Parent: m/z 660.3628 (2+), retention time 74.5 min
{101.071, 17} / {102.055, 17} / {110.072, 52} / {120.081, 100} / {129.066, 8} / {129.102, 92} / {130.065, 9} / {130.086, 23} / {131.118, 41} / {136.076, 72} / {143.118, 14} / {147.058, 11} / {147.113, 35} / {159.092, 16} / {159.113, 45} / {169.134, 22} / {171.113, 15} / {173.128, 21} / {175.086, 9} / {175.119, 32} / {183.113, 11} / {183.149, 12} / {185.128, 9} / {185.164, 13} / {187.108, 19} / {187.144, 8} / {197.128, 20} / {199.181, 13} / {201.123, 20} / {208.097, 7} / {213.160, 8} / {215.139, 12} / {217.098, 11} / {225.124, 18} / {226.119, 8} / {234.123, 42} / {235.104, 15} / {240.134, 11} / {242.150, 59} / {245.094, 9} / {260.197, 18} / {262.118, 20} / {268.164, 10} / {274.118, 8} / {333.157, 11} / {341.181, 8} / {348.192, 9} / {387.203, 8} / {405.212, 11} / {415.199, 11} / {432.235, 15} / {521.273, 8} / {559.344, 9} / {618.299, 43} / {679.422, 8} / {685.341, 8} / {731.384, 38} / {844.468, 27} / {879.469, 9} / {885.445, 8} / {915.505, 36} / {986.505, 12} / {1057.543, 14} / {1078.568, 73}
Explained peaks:
175.119: y1
432.235: y3
618.299: y5
731.384: y6
844.468: y7
915.505: y8
1078.568: y9
242.150: b2
405.212: b3
225.124: b2-NH3
387.203: b3-H2O
348.192: YAL internal
101.071: Imm-Q
102.055: Imm-E
136.076: Imm-Y
159.092: Imm-W
Sequences that fit: {"LQYALIGEAWR": "90%"}
Modifications: none
Formula: C62H94N16O16
Calculated mass: 1318.7034 Da
Precursor mass error: +5.8 ppm
Intensity explained: 35%
Backbone bonds with an ion: 7 of 10

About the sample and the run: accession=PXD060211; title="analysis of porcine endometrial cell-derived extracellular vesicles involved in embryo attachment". The sample under study is from Sus scrofa domesticus. Experimental condition: strain: primary endometrial cells; material: extracellular vesicles from cell culture medium; medium: DMEM without fetal bovine serum. Enzyme: trypsin. Measurements were performed with Q Exactive as the instrument.